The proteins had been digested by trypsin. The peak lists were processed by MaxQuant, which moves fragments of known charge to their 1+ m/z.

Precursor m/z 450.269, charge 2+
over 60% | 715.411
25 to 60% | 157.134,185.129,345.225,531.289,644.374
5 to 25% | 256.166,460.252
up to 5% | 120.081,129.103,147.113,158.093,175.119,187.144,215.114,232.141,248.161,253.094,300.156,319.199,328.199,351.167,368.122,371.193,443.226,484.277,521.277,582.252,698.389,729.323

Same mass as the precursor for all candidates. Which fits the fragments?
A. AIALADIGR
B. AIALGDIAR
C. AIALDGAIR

A fits best. Matches among the b and y ions: 9 for A, 6 for B and 7 for C.

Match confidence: almost certain, 99%
Explained peaks: 175.119 y_1; 232.141 y_2; 345.225 y_3; 460.252 y_4; 531.289 y_5; 644.374 y_6; 715.411 y_7; 185.129 b_2; 256.166 b_3; 158.093 y_1-NH3; 215.114 y_2-NH3; 328.199 y_3-NH3; 443.226 y_4-NH3; 698.389 y_7-NH3; 157.134 a_2; 300.156 internal-LAD; 371.193 internal-ALAD